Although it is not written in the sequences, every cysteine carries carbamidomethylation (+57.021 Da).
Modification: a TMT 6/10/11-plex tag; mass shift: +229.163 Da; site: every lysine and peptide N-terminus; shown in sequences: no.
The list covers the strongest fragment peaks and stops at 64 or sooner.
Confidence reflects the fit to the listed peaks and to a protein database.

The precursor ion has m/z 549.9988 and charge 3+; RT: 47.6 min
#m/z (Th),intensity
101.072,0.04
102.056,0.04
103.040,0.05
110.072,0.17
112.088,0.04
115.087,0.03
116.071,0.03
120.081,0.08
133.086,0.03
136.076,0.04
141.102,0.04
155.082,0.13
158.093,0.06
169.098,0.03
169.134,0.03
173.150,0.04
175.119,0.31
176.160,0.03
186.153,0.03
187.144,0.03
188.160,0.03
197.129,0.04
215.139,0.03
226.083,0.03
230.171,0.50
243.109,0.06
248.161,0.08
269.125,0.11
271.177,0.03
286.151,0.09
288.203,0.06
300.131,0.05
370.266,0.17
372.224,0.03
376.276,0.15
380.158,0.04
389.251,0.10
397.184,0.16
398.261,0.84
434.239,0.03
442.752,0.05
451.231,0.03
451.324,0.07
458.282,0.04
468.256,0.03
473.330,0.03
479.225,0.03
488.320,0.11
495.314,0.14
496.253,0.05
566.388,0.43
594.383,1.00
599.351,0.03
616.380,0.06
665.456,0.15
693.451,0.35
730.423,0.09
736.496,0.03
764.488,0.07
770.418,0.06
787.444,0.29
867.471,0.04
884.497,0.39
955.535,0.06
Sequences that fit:
1) PAPVVAPGNQVTLR (99%)
Mods: only the fixed ones; Matched intensity: 84%; From protein: Procollagen C-endopeptidase enhancer 1 (Pcolce, Q61398); Location: 116-129; Observed mass: 1646.975 Da; Order not shown by the fragments: P1-A2
Explained peaks:
175.12 → y1
288.20 → y2
389.25 → y3
488.32 → y4
616.38 → y5
730.42 → y6
787.44 → y7
884.50 → y8
442.75 → y8^2
955.54 → y9
398.26 → b2
495.31 → b3
594.38 → b4
693.45 → b5
764.49 → b6
158.09 → y1-NH3
271.18 → y2-NH3
372.22 → y3-NH3
599.35 → y5-NH3
770.42 → y7-NH3
867.47 → y8-NH3
434.24 → y8-NH3^2
370.27 → a2
566.39 → a4
665.46 → a5
736.50 → a6
141.10 → int. AP-CO
155.08 → int. PG
169.10 → int. AP
169.13 → int. PV-CO
187.14 → int. TL-CO
197.13 → int. PV
215.14 → int. TL
243.11 → int. NQ
269.13 → int. PGN
300.13 → int. GNQ
397.18 → int. PGNQ
496.25 → int. PGNQV
101.07 → immonium Q
112.09 → immonium R-NH3
230.17 → whole tag

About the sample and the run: Sample: Mus musculus. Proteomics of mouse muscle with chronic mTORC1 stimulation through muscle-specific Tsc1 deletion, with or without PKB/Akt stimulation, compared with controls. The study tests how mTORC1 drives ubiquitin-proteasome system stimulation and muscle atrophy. Protein digestion was performed with trypsin. The data come from Q Exactive HF.